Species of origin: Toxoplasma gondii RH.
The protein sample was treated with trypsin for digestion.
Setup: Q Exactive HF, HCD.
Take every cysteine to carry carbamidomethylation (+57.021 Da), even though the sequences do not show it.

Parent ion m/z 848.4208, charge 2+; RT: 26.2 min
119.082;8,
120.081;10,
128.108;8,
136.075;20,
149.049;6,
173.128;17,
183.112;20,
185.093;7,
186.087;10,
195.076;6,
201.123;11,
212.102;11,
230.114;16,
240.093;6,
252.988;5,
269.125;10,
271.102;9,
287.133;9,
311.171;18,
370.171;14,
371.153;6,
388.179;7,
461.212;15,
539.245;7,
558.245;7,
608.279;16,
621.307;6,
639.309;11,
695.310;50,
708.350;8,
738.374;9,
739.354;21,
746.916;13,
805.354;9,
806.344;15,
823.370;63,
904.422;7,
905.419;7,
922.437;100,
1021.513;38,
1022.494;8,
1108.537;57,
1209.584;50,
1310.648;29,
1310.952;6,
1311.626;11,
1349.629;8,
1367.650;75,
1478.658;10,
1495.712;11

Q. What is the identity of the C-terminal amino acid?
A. Aspartate, D.

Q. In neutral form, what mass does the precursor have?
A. In daltons, 1694.827, from (m/z − 1.00728) × 2.

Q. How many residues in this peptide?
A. 16 residues in total.

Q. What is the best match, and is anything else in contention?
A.
1) VTQGTTSVVQSFNRGD - high

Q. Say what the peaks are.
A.
120.08  imm. F
173.13  a2
183.11  b2-H2O
186.09  QG internal
201.12  b2
212.10  TQ-H2O internal
230.11  TQ internal
269.13  TQG-H2O internal
287.13  TQG internal
311.17  b3-H2O
461.21  y4
608.28  y5
695.31  y6
739.35  y14-H2O^2+
805.35  y7-H2O
806.34  y7-NH3
823.37  y7
904.42  y8-H2O
905.42  y8-NH3
922.44  y8
1021.51  y9
1108.54  y10
1209.58  y11
1367.65  y13
1495.71  y14

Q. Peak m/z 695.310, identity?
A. mz=695.310; ion=y6; description=the last 6 residues (SFNRGD), charge 1+

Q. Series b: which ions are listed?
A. b2.